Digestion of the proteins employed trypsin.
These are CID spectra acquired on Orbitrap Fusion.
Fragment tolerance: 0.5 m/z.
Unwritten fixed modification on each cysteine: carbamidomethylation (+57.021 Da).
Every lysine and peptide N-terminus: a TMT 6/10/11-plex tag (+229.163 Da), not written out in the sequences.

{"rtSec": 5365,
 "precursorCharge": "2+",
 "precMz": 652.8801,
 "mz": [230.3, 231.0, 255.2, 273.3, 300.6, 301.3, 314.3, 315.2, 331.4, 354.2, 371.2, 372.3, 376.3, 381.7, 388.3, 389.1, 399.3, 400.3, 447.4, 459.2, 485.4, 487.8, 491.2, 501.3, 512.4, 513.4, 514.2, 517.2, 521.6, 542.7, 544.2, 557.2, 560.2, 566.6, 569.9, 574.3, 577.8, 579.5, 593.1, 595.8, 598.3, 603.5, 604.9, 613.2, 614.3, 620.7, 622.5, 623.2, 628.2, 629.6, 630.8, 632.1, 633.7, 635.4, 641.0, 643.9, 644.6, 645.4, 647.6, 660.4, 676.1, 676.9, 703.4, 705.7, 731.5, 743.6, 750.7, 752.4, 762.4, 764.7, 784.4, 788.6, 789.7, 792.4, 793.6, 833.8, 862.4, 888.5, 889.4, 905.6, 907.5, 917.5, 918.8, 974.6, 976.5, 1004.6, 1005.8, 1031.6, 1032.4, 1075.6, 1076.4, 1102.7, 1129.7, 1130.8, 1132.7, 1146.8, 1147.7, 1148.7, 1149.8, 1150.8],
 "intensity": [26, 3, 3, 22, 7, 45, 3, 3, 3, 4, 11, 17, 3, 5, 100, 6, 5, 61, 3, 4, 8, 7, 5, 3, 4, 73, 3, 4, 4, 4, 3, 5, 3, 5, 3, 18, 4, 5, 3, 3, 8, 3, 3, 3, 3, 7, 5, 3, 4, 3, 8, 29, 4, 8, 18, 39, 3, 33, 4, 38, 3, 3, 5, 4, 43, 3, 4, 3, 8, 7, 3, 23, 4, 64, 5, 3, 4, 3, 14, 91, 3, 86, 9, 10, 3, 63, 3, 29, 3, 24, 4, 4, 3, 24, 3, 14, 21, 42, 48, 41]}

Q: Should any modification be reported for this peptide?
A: No, there is none to report.

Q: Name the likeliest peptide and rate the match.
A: AVLFAGEGGVR
Probability: 0.99

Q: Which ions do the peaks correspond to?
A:
273.3	a1
301.3	b1
371.2	y4-NH3
372.3	a2
388.3	y4
389.1	y4 iso1
400.3	b2
485.4	a3
513.4	b3
517.2	y5
574.3	y6
643.9	parent-H2O++
645.4	y7
660.4	b4
731.5	b5
788.6	b6
789.7	b6 iso1
792.4	y8
793.6	y8 iso1
888.5	y9-NH3
905.6	y9
917.5	b7
974.6	b8
1004.6	y10
1005.8	y10 iso1
1031.6	b9
1130.8	b10

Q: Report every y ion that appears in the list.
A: y4, y5, y6, y7, y8, y9 and y10.

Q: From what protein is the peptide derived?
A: Protein kinase domain-containing protein (PAPYR_10027, A0ABQ8U6Y4), residues 329 to 339; it is shared, with other genes numbering 1.

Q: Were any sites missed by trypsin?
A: Zero missed sites.